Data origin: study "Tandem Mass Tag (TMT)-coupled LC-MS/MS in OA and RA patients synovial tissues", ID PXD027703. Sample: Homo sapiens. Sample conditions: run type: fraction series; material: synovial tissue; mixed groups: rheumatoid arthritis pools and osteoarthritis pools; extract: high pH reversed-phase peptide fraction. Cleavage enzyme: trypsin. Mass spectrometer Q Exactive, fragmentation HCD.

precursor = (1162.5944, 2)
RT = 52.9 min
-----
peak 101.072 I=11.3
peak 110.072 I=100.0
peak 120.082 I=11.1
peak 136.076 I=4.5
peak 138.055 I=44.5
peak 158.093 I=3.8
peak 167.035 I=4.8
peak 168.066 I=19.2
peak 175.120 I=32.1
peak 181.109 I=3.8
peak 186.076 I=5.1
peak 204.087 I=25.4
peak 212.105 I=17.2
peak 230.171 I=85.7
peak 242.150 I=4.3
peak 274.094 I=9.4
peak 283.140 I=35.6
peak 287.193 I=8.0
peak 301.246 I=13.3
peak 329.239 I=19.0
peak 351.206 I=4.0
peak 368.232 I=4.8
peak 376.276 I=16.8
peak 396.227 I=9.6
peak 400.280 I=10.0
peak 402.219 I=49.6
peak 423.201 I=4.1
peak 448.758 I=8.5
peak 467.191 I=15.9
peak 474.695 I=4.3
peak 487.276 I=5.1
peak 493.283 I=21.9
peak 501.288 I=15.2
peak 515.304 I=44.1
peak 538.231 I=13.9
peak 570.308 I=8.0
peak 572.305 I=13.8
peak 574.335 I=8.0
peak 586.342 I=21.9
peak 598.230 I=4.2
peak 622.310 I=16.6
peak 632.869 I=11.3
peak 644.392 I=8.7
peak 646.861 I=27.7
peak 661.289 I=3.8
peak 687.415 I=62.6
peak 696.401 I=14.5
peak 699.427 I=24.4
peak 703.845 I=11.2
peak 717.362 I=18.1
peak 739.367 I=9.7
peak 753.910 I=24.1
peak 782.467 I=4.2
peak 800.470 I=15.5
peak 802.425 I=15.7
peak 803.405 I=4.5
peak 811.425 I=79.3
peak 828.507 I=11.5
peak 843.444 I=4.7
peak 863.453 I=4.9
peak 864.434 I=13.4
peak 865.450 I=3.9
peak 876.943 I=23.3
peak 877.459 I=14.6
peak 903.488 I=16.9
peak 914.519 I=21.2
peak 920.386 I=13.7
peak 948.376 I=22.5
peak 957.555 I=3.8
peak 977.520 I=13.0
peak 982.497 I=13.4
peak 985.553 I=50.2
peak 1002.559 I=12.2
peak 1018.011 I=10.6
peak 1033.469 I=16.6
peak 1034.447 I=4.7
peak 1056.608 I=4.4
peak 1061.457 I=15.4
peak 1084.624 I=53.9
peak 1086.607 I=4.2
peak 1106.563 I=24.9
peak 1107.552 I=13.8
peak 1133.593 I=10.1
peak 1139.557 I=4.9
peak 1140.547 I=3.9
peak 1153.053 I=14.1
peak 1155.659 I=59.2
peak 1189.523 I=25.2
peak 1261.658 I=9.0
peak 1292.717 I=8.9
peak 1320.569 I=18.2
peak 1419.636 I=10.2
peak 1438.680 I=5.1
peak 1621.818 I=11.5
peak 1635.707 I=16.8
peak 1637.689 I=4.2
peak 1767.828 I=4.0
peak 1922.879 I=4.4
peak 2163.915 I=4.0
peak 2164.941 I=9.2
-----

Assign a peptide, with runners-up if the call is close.
1. [+229.1629]-VADALTNAVAHVDDMPNALSA [very high]

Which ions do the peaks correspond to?
imm. H = 110.07, intact tag = 230.17, int(AVA) = 242.15, int(PNA) = 283.14, a1 = 301.25, b1 = 329.24, int(PNAL) = 396.23, b2 = 400.28, int(AHVD) = 423.20, int(HVDD) = 467.19, b3 = 515.30, y6 = 572.31, b4 = 586.34, b11^2 = 646.86, b12^2 = 696.40, b5 = 699.43, b13^2 = 753.91, b6-18 = 782.47, b6 = 800.47, b14-18^2 = 802.43, b14^2 = 811.43, b15^2 = 876.94, b7 = 914.52, a8 = 957.56, b17^2 = 982.50, b8 = 985.55, b18^2 = 1018.01, b9 = 1084.62, b10 = 1155.66, b11 = 1292.72

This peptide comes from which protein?
Hemoglobin subunit alpha (HBA1, P69905), residues 63 to 83.

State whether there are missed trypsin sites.
Count: 0.

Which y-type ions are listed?
y6.

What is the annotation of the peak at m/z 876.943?
m/z 876.943 = b15^2; the first 15 residues (VADALTNAVAHVDDM), charge 2+.